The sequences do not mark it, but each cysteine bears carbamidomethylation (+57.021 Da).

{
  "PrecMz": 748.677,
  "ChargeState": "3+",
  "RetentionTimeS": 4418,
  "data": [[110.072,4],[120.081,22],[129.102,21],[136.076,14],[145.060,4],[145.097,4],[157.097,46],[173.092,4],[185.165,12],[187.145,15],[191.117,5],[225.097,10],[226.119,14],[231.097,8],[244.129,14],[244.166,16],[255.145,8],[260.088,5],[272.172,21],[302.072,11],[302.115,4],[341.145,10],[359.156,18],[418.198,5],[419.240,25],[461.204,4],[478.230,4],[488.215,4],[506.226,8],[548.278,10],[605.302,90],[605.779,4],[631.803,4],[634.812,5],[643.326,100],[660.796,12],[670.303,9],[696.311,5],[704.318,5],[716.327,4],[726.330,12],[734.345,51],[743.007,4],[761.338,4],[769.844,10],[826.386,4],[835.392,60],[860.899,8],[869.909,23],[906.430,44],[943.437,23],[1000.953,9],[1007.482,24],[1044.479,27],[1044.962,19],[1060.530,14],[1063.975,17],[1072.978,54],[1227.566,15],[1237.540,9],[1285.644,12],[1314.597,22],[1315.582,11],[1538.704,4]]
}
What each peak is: 110.072 = immonium H, 120.081 = immonium F, 129.102 = a2, 136.076 = immonium Y, 145.060 = int. GS, 145.097 = int. TA-CO, 157.097 = b2, 173.092 = int. TA, 225.097 = int. SH, 226.119 = b3-H2O, 231.097 = int. TE, 244.129 = b3, 255.145 = y2-NH3, 260.088 = int. GSD, 272.172 = y2, 341.145 = b4-H2O, 359.156 = b4, 418.198 = y7^2, 419.240 = y3, 478.230 = a5, 488.215 = b5-H2O, 506.226 = b5, 548.278 = y4, 605.302 = y5, 605.779 = y11-NH3^2, 660.796 = b13-H2O^2, 696.311 = b14-H2O^2, 716.327 = y6-H2O, 726.330 = y13^2, 734.345 = y6, 743.007 = p-NH3^3, 761.338 = y14-NH3^2, 769.844 = y14^2, 826.386 = y15^2, 835.392 = y7, 860.899 = y16-H2O^2, 869.909 = y16^2, 906.430 = y8, 943.437 = y17^2, 1000.953 = y18^2, 1007.482 = y9, 1044.479 = y19^2, 1063.975 = y20-H2O^2, 1072.978 = y20^2, 1227.566 = y11, 1237.540 = b12, 1314.597 = y12, 1538.704 = y14
Suggested sequence: VGSDFSLSHSGYTATEGEFPR (near certain, 99%)
Modified residues: none
Theoretical neutral mass: 2243.0131 Da
Share of listed intensity explained: 77%
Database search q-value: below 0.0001
Protein's organism: Liquorilactobacillus hordei
Order not fixed by the main ion series: G11-Y12, P20-R21

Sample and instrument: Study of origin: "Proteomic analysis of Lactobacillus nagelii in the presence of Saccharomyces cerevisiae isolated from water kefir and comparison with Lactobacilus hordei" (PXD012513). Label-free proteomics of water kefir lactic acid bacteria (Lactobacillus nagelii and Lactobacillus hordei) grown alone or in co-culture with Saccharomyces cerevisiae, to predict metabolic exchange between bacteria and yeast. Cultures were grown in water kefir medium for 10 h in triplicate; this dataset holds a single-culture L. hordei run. The sample: organism: Liquorilactobacillus hordei; strain: TMW 1.1822; material: whole culture cells; treatment: none (single culture); time: 10 hour; medium: water kefir medium. The digestion used trypsin. MS2 spectra: HCD, acquired on Q Exactive HF.